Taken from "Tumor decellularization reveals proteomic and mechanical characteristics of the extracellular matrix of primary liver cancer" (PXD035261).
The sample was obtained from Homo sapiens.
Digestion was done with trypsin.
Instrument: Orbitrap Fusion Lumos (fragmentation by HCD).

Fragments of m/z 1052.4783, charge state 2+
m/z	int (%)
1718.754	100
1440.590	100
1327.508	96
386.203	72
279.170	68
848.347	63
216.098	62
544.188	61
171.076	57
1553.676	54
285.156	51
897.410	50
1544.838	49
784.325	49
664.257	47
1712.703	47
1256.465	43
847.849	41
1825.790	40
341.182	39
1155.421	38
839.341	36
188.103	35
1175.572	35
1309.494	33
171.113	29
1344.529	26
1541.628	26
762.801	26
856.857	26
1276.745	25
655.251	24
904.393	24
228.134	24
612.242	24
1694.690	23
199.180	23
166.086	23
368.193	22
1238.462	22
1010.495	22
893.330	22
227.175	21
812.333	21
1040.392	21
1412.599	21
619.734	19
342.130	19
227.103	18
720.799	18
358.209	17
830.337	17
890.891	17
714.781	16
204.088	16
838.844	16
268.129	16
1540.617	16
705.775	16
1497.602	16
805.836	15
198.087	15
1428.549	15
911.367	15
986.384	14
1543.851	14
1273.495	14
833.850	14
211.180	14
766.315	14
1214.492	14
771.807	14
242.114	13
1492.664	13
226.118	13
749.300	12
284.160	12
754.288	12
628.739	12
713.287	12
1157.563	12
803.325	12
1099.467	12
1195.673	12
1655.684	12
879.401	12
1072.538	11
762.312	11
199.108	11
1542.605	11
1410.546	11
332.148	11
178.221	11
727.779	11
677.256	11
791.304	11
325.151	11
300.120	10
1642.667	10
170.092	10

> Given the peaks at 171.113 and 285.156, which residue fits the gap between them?
Measured gap 114.043 versus residue mass 114.043: a match to asparagine (N).

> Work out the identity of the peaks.
166.086 = y_1 +F | 279.170 = y_2 +L | 1175.572 = y_10 | 1492.664 = y_13 +DSD | 1718.754 = y_15 +PE | 171.113 = b_2 +GL | 285.156 = b_3 +N | 386.203 = b_4 +T | 1540.617 = b_14 | 1712.703 = b_16 +TA | 856.857 = b_16++ | 1825.790 = b_17 +I | 1157.563 = y_10-H2O | 268.129 = b_3-NH3 | 368.193 = b_4-H2O | 911.367 = b_9-H2O | 812.333 = b_15-H2O++ | 1694.690 = b_16-H2O | 847.849 = b_16-H2O++ | 848.347 = b_16-NH3++ | 904.393 = b_17-H2O++ | 358.209 = a_4 | 300.120 = internal SDP | 342.130 = internal PED | 544.188 = internal PEDSD | 612.242 = internal PDHFD | 713.287 = internal PDHFDT | 1541.628 = b_14 isotope

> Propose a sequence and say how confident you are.
* GLNTPEDSDPDHFDTAILF [confident, 99%]

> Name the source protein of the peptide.
A disintegrin and metalloproteinase with thrombospondin motifs 4 (ADAMTS4, O75173), residues 298 to 316.